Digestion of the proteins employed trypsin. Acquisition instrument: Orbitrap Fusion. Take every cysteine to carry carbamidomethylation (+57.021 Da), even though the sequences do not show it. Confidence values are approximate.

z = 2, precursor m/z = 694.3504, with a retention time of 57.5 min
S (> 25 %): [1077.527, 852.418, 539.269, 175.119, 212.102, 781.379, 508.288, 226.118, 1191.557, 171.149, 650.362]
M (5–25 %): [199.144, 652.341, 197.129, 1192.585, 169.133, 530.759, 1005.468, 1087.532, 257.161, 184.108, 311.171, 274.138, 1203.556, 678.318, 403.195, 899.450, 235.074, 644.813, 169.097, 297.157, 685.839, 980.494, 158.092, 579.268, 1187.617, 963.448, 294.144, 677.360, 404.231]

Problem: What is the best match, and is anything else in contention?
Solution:
1. VPNPQAGTDYAVR, 99%

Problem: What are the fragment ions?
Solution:
ion	m/z
y1	175.119
y4	508.288
y7	781.379
y8	852.418
y10	1077.527
y10^2	539.269
y11	1191.557
y12^2	644.813
b2	197.129
b3	311.171
y1-NH3	158.092
y2-NH3	257.161
y9-NH3	963.448
y10-NH3^2	530.759
b3-NH3	294.144
a2	169.133
prec-NH3^2	685.839
PN-CO internal	184.108
PN internal	212.102
PQ internal	226.118
PQA internal	297.157

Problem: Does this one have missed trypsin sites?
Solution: Missed cleavages: none.

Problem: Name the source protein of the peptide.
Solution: NADPH-dependent 7-cyano-7-deazaguanine reductase (queF, Q5LM10, Ruegeria pomeroyi), residues 31 to 43.

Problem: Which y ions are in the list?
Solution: y1, y4, y7, y8, y10, y11 and y12.

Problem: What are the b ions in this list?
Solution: b2 and b3.